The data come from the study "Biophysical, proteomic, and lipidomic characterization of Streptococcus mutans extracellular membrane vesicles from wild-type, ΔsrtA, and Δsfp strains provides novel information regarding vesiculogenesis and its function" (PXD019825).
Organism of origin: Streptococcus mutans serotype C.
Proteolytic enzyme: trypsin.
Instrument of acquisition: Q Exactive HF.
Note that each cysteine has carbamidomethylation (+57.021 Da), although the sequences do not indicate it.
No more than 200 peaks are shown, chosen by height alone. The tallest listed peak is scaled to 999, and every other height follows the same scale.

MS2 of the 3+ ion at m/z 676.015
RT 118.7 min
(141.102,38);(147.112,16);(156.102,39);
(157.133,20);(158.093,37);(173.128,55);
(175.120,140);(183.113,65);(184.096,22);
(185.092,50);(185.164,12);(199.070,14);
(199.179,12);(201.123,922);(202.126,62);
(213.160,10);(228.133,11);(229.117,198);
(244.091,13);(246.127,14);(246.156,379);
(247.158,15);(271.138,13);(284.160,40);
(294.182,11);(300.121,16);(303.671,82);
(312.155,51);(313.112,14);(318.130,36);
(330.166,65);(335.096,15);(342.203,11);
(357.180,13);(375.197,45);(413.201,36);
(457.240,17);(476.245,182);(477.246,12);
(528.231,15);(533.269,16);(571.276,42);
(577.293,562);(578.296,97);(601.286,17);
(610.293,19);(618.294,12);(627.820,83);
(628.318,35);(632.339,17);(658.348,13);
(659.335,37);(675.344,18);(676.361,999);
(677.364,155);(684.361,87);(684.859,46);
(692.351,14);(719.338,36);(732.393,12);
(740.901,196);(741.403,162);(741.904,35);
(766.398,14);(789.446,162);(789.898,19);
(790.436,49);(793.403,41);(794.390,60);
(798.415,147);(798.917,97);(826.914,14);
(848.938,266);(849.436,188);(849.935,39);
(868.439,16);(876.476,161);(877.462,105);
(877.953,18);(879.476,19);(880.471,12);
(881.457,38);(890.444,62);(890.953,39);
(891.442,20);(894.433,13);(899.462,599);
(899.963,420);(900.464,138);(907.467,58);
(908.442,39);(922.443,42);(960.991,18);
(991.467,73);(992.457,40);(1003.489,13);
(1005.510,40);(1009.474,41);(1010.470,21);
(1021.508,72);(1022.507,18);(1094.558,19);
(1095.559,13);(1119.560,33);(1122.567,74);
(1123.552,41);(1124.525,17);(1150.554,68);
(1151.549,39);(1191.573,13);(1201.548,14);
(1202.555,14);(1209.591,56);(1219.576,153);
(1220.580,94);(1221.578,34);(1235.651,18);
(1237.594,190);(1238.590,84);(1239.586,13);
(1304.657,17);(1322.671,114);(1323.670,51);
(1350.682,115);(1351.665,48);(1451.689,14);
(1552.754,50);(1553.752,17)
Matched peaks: nothing assigned
Sequence: no peptide assigned